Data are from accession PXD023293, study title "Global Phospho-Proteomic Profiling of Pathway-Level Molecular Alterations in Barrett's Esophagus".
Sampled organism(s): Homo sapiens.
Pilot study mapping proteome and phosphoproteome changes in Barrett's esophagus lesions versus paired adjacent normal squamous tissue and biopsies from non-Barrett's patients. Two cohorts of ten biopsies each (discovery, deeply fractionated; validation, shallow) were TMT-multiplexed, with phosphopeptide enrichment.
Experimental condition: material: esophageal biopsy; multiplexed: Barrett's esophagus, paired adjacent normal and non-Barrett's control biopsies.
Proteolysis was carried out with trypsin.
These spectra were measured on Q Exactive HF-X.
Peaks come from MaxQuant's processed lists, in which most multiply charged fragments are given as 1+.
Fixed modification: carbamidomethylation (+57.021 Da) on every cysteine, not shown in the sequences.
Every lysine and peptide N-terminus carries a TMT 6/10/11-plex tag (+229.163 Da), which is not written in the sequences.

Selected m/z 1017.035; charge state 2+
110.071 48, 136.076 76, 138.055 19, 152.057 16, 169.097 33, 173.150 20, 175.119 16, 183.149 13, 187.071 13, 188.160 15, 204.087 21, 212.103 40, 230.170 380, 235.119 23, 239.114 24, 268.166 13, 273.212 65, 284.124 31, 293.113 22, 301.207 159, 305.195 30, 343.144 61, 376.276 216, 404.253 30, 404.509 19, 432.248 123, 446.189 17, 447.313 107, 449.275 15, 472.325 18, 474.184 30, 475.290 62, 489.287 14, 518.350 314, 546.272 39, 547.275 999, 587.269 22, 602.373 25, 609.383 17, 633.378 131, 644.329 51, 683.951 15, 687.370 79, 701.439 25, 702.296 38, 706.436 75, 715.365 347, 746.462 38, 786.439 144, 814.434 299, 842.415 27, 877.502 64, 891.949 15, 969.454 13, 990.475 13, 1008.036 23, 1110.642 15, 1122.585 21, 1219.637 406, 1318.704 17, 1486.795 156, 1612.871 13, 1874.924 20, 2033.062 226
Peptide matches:
- AMDPAVPNMMIDAAK (99%)
Modified residues: only the fixed ones | Formula: C82[13C]8H151N19[15N]2O25S3 | Precursor neutral mass: 2032.055 Da
Interpreted peaks:
internal PA	169.097
internal DA	187.071
internal PN	212.103
intact tag	230.170
internal PAV	268.166
a1	273.212
internal DPA	284.124
b1	301.207
internal PNM	343.144
y1	376.276
a2	404.253
b2	432.248
y2	447.313
internal PNMM	474.184
y3	518.350
b3	547.275
internal PNMMI	587.269
y4	633.378
b4	644.329
a5	687.370
internal PNMMID	702.296
b5	715.365
y5	746.462
a6	786.439
b6	814.434
y6	877.502
precursor-H2O++	1008.036
y8	1122.585
y9	1219.637
y10	1318.704
y12	1486.795
precursor	2033.062